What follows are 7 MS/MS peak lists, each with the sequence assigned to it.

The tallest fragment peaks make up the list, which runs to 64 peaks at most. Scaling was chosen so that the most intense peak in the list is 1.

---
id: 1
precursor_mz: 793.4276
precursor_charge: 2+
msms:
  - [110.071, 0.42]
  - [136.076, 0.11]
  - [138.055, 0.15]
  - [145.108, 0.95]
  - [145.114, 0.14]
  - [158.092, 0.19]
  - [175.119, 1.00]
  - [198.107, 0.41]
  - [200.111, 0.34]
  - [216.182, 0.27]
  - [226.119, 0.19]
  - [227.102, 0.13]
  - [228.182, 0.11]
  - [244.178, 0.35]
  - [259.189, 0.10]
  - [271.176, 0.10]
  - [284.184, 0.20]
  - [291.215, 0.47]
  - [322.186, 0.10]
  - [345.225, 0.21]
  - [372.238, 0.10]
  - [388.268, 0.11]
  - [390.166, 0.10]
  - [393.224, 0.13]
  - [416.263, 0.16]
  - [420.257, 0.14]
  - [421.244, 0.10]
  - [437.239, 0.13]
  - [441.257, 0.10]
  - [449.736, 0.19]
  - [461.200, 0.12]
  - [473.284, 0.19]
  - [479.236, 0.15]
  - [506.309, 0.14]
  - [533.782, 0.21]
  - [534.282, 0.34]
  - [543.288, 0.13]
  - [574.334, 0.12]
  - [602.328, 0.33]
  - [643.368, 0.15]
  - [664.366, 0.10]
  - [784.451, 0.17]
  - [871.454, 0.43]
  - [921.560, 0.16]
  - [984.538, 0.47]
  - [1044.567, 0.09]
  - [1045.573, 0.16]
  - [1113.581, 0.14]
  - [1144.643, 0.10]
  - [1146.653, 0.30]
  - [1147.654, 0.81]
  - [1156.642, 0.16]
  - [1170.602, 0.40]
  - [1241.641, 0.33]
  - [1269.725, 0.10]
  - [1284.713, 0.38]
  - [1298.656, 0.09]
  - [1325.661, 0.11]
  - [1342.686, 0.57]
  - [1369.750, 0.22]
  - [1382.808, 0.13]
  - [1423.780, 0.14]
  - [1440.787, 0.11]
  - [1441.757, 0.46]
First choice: (itraq4)-VTAGELGGNHLAFR - 0.99
Mods: an iTRAQ 4-plex tag on the N-terminus
Fragment assignments: {"110.071": "imm H", "145.108": "whole tag", "158.092": "y1-NH3", "175.119": "y1", "216.182": "a1", "244.178": "b1", "322.186": "y2", "345.225": "b2", "388.268": "a3", "393.224": "y3", "416.263": "b3", "473.284": "b4", "506.309": "y4", "574.334": "a5", "602.328": "b5", "643.368": "y5", "871.454": "y8", "984.538": "y9", "1113.581": "y10", "1170.602": "y11", "1241.641": "y12", "1325.661": "y13-NH3", "1342.686": "y13"}

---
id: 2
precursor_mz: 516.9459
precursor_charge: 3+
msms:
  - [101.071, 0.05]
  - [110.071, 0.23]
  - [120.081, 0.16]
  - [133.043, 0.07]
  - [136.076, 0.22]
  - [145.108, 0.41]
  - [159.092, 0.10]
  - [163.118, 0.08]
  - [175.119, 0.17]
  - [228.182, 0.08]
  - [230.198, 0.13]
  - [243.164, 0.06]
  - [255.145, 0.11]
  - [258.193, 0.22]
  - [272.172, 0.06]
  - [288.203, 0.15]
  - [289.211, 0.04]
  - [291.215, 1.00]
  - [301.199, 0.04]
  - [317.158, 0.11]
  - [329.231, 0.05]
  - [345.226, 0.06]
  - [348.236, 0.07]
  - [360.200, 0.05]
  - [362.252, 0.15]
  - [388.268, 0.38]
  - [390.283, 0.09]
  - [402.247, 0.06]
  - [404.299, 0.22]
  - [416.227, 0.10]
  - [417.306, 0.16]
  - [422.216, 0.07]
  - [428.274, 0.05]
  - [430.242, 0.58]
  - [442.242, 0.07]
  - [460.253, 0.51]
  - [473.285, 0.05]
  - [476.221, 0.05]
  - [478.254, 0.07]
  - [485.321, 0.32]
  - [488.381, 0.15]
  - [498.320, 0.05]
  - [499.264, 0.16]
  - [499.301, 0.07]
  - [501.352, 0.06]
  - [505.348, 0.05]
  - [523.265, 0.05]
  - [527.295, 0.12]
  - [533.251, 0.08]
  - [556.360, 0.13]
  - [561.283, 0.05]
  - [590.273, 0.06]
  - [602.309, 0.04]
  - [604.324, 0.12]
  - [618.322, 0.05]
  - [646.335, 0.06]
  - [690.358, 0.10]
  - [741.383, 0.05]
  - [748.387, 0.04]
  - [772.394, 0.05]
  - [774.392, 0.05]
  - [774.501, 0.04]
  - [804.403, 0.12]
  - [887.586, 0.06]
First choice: (itraq4)-GLDPYNM(ox)LPPK(itraq4) - 0.90
Mods: an iTRAQ 4-plex tag on the N-terminus, oxidation on M7 and an iTRAQ 4-plex tag on K11
Fragment assignments: {"136.076": "imm Y", "145.108": "whole tag", "243.164": "y3^2", "291.215": "y1", "388.268": "y2", "402.247": "a3", "430.242": "b3", "485.321": "y3", "499.301": "a4", "527.295": "b4", "690.358": "b5", "804.403": "b6"}

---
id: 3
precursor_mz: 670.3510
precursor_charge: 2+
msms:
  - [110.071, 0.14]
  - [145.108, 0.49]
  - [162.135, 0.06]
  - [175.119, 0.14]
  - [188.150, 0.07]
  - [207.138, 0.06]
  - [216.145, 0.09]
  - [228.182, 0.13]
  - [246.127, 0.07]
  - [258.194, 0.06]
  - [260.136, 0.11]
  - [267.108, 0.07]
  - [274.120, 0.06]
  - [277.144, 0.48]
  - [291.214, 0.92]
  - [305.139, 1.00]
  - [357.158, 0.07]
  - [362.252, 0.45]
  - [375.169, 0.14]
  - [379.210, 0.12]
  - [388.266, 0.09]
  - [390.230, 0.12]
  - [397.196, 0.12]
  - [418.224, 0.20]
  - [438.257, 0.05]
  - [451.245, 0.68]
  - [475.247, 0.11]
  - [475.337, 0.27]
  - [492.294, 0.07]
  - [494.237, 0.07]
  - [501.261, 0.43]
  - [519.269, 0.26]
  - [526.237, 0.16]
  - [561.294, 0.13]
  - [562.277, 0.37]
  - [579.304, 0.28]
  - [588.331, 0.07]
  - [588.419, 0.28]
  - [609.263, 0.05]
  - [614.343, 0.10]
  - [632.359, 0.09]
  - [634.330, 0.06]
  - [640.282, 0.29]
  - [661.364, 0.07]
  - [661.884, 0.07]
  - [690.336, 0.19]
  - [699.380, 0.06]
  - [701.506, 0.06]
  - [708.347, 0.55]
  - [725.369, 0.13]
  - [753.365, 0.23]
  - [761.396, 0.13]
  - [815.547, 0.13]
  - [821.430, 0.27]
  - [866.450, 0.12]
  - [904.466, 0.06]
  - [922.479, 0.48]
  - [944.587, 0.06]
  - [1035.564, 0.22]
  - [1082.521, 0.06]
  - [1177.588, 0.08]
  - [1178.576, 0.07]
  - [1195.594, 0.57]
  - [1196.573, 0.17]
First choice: (itraq4)-C(cam)ITIEQC(cam)K(itraq4) - 0.99
Mods: an iTRAQ 4-plex tag on the N-terminus, carbamidomethylation on C1, carbamidomethylation on C7 and an iTRAQ 4-plex tag on K8
Fragment assignments: {"145.108": "whole tag", "277.144": "a1", "291.214": "y1", "305.139": "b1", "390.230": "a2", "418.224": "b2", "451.245": "y2", "501.261": "b3-H2O", "519.269": "b3", "561.294": "y3-H2O", "562.277": "y3-NH3", "579.304": "y3", "614.343": "b4-H2O", "632.359": "b4", "690.336": "y4-H2O", "708.347": "y4", "761.396": "b5", "821.430": "y5", "904.466": "y6-H2O", "922.479": "y6", "1035.564": "y7"}

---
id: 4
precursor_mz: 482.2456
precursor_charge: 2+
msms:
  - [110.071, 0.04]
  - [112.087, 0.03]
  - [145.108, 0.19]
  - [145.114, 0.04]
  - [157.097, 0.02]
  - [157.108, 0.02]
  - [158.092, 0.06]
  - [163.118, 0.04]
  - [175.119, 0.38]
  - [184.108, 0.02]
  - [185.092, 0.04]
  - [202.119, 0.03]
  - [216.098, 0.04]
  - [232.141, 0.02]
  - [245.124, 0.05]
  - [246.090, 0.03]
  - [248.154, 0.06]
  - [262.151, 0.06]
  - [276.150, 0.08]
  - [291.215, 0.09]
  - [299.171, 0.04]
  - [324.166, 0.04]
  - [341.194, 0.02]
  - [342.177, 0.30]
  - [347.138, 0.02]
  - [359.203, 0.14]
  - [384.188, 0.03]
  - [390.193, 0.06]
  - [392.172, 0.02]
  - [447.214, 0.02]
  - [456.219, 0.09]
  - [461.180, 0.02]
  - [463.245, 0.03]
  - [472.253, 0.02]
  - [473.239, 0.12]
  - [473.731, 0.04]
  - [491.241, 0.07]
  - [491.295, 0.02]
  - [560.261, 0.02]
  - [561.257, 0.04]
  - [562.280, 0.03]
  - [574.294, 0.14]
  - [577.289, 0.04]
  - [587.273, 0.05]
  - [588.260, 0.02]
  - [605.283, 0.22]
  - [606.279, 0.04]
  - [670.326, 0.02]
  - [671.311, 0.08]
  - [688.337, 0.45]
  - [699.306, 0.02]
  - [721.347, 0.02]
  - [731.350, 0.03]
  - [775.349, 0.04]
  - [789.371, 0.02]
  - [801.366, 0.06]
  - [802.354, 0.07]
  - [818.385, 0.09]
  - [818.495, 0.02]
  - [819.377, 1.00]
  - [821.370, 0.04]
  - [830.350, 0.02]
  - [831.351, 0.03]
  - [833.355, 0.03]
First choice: (itraq4)-MNTNPSR - 0.99
Mods: an iTRAQ 4-plex tag on the N-terminus
Fragment assignments: {"112.087": "imm R-NH3", "145.108": "whole tag", "157.097": "int PS-CO", "157.108": "y1-H2O", "158.092": "y1-NH3", "175.119": "y1", "185.092": "int PS", "216.098": "int NT", "245.124": "y2-NH3", "248.154": "a1", "262.151": "y2", "276.150": "b1", "341.194": "y3-H2O", "342.177": "y3-NH3", "359.203": "y3", "390.193": "b2", "456.219": "y4-NH3", "463.245": "a3", "473.731": "precursor-NH3^2", "491.241": "b3", "574.294": "y5", "577.289": "a4", "587.273": "b4-H2O", "588.260": "b4-NH3", "605.283": "b4", "670.326": "y6-H2O", "671.311": "y6-NH3", "688.337": "y6", "789.371": "b6"}

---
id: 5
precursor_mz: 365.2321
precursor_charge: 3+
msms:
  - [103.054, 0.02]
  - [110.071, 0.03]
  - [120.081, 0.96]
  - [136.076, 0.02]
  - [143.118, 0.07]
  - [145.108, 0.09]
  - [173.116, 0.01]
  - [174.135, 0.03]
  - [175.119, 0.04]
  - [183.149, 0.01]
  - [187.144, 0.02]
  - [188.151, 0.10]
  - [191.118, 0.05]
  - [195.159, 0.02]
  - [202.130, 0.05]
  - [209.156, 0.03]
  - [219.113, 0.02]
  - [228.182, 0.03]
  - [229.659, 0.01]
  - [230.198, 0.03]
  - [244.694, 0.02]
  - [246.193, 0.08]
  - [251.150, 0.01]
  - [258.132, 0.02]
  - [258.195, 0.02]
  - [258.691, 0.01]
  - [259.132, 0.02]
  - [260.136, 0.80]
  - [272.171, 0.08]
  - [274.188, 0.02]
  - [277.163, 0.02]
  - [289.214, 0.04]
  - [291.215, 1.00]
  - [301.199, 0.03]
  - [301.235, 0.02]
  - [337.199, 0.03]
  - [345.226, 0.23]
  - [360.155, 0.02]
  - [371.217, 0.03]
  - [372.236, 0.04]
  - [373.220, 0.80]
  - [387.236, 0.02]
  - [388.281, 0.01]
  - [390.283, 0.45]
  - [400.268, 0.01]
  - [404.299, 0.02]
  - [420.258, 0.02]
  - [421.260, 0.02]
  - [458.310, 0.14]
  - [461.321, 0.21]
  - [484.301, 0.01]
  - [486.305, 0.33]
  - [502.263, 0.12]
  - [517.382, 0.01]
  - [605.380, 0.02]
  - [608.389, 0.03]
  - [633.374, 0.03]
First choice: (itraq4)-DIIFAVK(itraq4) - 0.99
Mods: an iTRAQ 4-plex tag on the N-terminus and an iTRAQ 4-plex tag on K7
Fragment assignments: {"120.081": "imm F", "145.108": "whole tag", "191.118": "int FA-CO", "219.113": "int FA", "260.136": "b1", "274.188": "y1-NH3", "291.215": "y1", "345.226": "a2", "373.220": "b2", "390.283": "y2", "458.310": "a3", "461.321": "y3", "486.305": "b3", "605.380": "a4", "608.389": "y4", "633.374": "b4"}

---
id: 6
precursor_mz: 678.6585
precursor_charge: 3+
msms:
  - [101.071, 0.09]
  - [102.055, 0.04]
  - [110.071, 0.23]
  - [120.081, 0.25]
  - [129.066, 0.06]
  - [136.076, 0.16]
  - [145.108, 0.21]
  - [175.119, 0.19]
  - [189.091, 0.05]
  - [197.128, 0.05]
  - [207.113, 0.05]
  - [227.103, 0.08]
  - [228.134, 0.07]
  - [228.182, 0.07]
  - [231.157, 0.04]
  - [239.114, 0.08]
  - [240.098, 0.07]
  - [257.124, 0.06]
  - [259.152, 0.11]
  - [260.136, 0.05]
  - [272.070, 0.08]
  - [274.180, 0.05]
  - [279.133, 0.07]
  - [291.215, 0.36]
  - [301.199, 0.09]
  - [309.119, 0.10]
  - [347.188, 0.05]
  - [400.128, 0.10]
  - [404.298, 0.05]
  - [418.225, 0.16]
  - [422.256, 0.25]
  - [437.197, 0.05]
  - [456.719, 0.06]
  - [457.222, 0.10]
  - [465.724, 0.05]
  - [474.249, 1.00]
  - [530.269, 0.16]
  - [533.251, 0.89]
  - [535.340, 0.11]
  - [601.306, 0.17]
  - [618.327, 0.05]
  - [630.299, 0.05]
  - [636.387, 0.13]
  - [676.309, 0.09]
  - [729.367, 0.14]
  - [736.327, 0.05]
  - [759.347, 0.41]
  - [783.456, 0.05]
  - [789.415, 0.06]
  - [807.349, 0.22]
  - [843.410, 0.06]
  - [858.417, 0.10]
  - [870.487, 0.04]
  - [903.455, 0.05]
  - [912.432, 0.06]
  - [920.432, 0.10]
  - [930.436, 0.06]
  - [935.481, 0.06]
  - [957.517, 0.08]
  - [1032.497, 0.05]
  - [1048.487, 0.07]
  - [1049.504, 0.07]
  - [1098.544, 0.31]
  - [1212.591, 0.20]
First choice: (itraq4)-AMADPEVQQIMSDPAMR - 0.99
Mods: an iTRAQ 4-plex tag on the N-terminus
Fragment assignments: {"101.071": "imm Q", "102.055": "imm E", "145.108": "whole tag", "175.119": "y1", "227.103": "int PE", "228.134": "int VQ", "257.124": "int QQ", "347.188": "b2", "418.225": "b3", "457.222": "y4-NH3", "474.249": "y4", "533.251": "b4", "630.299": "b5", "676.309": "y6", "759.347": "b6", "807.349": "y7", "858.417": "b7", "920.432": "y8", "1048.487": "y9"}

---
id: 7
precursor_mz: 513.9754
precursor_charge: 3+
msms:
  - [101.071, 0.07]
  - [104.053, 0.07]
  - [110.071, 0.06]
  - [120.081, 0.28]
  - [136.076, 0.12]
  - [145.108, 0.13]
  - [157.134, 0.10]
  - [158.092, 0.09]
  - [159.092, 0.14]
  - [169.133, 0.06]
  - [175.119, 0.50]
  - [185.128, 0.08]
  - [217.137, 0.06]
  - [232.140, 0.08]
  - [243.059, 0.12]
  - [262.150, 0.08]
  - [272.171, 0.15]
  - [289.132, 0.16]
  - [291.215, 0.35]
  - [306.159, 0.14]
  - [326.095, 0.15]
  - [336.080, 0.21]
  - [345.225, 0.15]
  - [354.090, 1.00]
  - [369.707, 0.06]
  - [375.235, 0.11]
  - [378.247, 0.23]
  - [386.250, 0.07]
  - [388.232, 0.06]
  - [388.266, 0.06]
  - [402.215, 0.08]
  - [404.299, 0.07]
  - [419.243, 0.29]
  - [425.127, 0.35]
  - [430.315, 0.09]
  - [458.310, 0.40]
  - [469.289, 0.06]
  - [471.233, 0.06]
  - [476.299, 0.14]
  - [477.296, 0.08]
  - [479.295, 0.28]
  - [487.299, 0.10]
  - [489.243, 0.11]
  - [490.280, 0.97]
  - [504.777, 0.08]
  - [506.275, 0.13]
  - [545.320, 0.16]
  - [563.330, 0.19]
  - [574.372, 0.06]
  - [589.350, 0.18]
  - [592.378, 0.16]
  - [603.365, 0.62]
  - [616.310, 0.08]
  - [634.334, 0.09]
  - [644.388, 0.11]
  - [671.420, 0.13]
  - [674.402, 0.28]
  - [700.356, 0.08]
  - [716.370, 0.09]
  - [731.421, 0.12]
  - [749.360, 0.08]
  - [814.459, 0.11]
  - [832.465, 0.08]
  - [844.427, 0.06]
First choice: (itraq4)-GVSVWPVGLVGGLR - 0.90
Mods: an iTRAQ 4-plex tag on the N-terminus
Fragment assignments: {"145.108": "whole tag", "158.092": "y1-NH3", "159.092": "imm W", "175.119": "y1", "345.225": "y3", "388.232": "b3", "469.289": "b4-H2O", "487.299": "b4", "671.420": "y7"}

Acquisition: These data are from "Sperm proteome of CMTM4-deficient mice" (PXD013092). Sample organism: Mus musculus. Pooled sperm proteins reduced with DTT, alkylated with iodoacetamide, trypsin digested overnight, iTRAQ labelled; analysed on a Q Exactive. Sample details: material: sperm; itraq mix: Cmtm4 knockout and wild type. Cleavage enzyme: trypsin. Source instrument: Q Exactive.